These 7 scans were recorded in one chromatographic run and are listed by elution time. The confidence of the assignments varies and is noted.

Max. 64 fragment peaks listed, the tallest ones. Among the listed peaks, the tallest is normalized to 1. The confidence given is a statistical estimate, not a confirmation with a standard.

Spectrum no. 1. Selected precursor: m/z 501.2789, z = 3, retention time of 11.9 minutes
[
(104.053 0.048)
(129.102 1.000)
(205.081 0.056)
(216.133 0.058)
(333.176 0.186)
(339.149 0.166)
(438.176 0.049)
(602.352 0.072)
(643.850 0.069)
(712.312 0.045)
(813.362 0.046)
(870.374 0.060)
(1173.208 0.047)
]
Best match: KSDVISQSLATQPK
Confidence: tentative
Explained peaks:
y1-H2O	129.102
b2	216.133
y12²⁺	643.850

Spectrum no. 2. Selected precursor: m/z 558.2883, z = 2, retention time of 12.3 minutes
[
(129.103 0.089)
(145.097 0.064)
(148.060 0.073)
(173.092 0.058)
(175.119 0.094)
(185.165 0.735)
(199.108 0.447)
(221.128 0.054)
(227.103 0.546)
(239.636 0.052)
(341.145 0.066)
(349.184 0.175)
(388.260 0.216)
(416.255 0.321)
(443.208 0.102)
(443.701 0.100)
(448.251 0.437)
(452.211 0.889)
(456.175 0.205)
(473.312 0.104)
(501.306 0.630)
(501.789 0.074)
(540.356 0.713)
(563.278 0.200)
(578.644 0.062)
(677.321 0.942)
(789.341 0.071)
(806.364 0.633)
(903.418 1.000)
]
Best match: VLPENDVSSR
Confidence: confident
Calculated mass: 1114.5619 Da
Explained peaks:
y1	175.119
a2	185.165
PE-CO internal	199.108
PE internal	227.103
PEN internal	341.145
y3	349.184
y8-H2O²⁺	443.208
y8-NH3²⁺	443.701
y4	448.251
y8²⁺	452.211
PEND internal	456.175
y5	563.278
y6	677.321
y7-NH3	789.341
y7	806.364
y8	903.418

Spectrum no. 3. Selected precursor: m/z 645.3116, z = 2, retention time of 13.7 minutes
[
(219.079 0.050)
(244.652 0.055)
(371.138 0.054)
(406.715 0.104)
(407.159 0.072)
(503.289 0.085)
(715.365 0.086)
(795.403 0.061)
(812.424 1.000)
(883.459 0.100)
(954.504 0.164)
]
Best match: STM(ox)AAPPDNLRT
Confidence: fairly confident
Calculated mass: 1288.6082 Da
Explained peaks:
M(ox)A internal	219.079
y7²⁺	406.715
b4	407.159
y4	503.289
y6	715.365
y7-NH3	795.403
y7	812.424
y8	883.459
y9	954.504

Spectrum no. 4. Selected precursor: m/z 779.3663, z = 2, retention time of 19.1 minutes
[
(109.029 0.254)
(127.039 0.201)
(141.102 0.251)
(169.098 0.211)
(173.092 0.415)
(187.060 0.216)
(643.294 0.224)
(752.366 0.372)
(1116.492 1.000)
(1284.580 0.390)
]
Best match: TATPAGGSYSTAGFGGR
Confidence: fairly confident
Calculated mass: 1556.7219 Da
Explained peaks:
b2	173.092
b8	643.294
y8	752.366
y12	1116.492
y14	1284.580

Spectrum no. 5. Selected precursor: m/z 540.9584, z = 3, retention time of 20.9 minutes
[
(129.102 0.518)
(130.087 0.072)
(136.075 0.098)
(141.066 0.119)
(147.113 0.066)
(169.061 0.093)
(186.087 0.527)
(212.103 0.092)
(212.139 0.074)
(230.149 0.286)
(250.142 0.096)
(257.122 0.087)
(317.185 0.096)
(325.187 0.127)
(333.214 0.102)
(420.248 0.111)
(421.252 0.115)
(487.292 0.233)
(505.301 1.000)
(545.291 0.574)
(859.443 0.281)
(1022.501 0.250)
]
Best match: ANALTKYGGTVPDSVK
Confidence: fairly confident
Calculated mass: 1619.8519 Da
Explained peaks:
y1-H2O	129.102
y1-NH3	130.087
imm Y	136.075
y1	147.113
b2-NH3	169.061
b2	186.087
TK-H2O internal	212.139
TK internal	230.149
b3	257.122
y3	333.214
y5	545.291
y9	859.443
y10	1022.501

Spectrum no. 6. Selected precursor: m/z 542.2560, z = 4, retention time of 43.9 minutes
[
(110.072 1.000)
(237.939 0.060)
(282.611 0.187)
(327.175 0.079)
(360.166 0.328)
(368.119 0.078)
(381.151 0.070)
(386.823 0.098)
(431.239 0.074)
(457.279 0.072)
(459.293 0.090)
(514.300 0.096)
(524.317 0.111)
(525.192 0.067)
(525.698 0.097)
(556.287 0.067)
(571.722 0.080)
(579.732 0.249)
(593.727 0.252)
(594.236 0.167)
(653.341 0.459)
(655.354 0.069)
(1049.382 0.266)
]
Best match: DDHSHDVENHIITPPVHGF
Confidence: fairly confident
Calculated mass: 2164.9926 Da
Explained peaks:
imm H	110.072
y6²⁺	327.175
y3	360.166
b3	368.119
ENH internal	381.151
PPVH internal	431.239
b9²⁺	525.192
y5	556.287
b10²⁺	593.727
y6	653.341
b9	1049.382

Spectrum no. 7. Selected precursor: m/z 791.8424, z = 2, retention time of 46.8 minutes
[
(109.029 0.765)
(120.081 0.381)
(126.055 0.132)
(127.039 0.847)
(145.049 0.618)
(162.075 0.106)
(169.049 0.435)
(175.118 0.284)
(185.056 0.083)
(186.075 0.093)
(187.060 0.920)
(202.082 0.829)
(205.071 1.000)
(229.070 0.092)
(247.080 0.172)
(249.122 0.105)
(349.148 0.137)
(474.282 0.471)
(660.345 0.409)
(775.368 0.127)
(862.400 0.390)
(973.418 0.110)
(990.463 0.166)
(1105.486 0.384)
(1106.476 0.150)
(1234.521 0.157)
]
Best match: SNFEDQSDADWLR
Confidence: confident
Calculated mass: 1581.6696 Da
Explained peaks:
imm F	120.081
y1	175.118
b2-NH3	185.056
b2	202.082
b3	349.148
y3	474.282
y5	660.345
y6	775.368
y7	862.400
y8-NH3	973.418
y8	990.463
y9	1105.486
y10	1234.521

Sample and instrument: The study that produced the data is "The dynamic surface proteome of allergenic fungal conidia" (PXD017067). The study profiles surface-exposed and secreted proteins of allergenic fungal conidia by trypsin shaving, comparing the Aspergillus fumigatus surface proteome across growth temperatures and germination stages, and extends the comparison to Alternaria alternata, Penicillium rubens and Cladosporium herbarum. The enzyme used for digestion was trypsin. The instrument used was Q Exactive.